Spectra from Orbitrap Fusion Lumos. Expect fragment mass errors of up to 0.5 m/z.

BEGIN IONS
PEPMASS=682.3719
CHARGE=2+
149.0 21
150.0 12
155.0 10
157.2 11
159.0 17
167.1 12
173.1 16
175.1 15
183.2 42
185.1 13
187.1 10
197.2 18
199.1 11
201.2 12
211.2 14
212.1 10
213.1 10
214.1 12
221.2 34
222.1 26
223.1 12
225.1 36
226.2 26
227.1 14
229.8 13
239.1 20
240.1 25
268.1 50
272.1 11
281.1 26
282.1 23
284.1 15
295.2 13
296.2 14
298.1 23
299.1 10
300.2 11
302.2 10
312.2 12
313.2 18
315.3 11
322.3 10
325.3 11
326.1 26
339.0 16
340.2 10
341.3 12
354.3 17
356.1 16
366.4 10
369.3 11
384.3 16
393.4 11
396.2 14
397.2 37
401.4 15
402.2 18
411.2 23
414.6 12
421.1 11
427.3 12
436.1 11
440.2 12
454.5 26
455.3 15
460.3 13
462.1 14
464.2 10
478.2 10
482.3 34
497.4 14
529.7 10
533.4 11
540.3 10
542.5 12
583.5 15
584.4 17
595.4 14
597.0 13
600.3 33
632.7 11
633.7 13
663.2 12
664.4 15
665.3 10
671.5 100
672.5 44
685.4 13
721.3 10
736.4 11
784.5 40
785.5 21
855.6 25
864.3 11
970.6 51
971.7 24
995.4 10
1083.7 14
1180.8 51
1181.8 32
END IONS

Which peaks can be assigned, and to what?
175.1 y1 +R; 401.4 y3 +LL; 600.3 y5 +AQ; 671.5 y6 +A; 784.5 y7 +I; 855.6 y8 +A; 970.6 y9 +D; 1083.7 y10 +I; 542.5 y10++; 281.1 b2 +LS[+79.9663]; 157.2 y1-H2O; 384.3 y3-NH3; 183.2 b2-H3PO4; 296.2 b3-H3PO4; 411.2 b4-H3PO4; 482.3 b5-H3PO4; 595.4 b6-H3PO4; 633.7 prec-H3PO4++; 672.5 y6 M+1; 785.5 y7 M+1; 971.7 y9 M+1

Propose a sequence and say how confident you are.
LS[+79.9663]IDAIAAQLLR (almost certain, 99%)

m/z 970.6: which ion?
The peak at m/z 970.6 belongs to y9, i.e. the last 9 residues (DAIAAQLLR), charge 1+.

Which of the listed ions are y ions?
y1, y3, y5, y6, y7, y8, y9 and y10.

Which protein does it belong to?
RAB11-binding protein RELCH (Relch, Q148V7), residues 92 to 103.